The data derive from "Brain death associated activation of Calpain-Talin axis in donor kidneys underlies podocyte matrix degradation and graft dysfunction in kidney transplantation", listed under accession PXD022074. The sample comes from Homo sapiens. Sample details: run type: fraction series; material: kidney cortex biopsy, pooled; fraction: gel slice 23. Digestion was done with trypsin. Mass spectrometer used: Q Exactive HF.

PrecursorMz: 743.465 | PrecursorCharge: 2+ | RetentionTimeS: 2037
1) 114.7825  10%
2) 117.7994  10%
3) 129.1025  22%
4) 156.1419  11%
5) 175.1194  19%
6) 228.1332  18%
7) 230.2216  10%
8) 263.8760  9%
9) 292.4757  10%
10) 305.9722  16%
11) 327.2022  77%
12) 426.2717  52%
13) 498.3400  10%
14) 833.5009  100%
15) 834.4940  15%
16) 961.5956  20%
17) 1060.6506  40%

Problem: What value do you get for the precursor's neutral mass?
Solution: It comes to 1484.915 Da, via (m/z − 1.00728) × 2.

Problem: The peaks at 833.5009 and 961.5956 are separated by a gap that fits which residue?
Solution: The difference is 128.0947, which corresponds to lysine (K), residue mass 128.0950.

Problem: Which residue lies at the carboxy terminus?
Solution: R (arginine).

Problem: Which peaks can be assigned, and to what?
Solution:
175.1194 y1
228.1332 int(VQ)
327.2022 b3
426.2717 b4
498.3400 y4
833.5009 y7
961.5956 y8

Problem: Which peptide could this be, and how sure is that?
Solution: VVQVVKPHTPLIR - 99%

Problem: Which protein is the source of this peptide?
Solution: Alpha-ketoglutarate dehydrogenase component 4 (KGD4, P82909), residues 12 to 24.

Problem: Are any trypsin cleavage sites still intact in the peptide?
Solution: There are none.

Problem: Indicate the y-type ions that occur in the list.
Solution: y1, y4, y7 and y8.